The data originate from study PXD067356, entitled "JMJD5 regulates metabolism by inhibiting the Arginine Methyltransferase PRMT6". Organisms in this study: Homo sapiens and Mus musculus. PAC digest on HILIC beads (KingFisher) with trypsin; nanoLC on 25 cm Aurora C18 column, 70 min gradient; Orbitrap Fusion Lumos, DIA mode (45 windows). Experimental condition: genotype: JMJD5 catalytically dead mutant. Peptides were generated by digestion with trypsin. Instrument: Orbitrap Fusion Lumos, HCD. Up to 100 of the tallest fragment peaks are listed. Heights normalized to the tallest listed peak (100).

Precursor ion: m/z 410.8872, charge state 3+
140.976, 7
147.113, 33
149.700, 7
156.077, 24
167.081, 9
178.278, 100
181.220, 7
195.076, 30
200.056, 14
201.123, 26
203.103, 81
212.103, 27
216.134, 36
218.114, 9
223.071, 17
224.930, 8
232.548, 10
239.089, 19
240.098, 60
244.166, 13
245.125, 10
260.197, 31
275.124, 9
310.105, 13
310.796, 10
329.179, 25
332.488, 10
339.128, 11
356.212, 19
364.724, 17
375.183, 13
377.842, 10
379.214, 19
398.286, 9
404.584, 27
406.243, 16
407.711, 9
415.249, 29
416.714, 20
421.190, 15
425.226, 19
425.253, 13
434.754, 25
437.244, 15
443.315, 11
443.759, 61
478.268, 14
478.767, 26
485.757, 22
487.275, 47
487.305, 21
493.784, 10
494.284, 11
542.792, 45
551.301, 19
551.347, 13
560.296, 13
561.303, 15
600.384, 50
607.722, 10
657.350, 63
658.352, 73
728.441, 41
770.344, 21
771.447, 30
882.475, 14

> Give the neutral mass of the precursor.
1229.640 Da, which is the difference m/z − 1.00728 multiplied by 3.

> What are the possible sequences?
EQSGTQIRKPS
Confidence: very strong, 99%

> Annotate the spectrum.
203.103,y2
443.759,y8++
240.098,b2-H2O
600.384,y5
487.275,y9++
542.792,y10-NH3++
728.441,y6
415.249,y7++
478.767,y9-NH3++
434.754,y8-H2O++
356.212,y6-NH3++
551.301,y10++
364.724,y6++
406.243,y7-H2O++
478.268,y9-H2O++
398.286,int(IRK)

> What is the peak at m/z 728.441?
At m/z 728.441 the ion is y6, which denotes the last 6 residues (QIRKPS), charge 1+.

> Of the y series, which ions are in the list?
y2, y5, y6, y7, y8, y9 and y10.

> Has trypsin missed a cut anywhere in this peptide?
The peptide has 1, after R8.